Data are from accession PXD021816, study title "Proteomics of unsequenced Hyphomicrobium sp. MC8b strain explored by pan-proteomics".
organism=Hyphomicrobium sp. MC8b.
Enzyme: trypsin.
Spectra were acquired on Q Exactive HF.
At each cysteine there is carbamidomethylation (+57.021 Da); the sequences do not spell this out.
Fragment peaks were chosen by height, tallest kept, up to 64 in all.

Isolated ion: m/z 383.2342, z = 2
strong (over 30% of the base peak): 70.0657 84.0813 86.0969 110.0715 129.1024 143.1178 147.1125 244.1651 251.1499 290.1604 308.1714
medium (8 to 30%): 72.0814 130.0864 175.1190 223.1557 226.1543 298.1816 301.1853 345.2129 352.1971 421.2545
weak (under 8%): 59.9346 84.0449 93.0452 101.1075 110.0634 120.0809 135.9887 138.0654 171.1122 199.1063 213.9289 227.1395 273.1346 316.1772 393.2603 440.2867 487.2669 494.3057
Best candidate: GLHLTPK (98%)
Modifications: none
Formula: C35H60N10O9
Theoretical neutral mass: 764.4545 Da
Precursor error: -0.8 ppm
Explained peaks: 110.07 [H immonium], 70.07 [P immonium], 143.12 [a2], 86.10 [L/I immonium], 244.17 [y2], 84.08 [K-NH3 immonium], 129.10 [y1-H2O], 290.16 [b3-H2O], 308.17 [b3], 251.15 [internal LH], 147.11 [y1], 298.18 [y5++], 352.20 [internal HLT], 130.09 [y1-NH3], 223.16 [internal LH-CO], 226.15 [y2-H2O], 345.21 [y3], 421.25 [b4], 440.29 [y4-H2O], 171.11 [b2], 393.26 [a4], 101.11 [K immonium], 227.14 [y2-NH3], 199.11 [internal TP]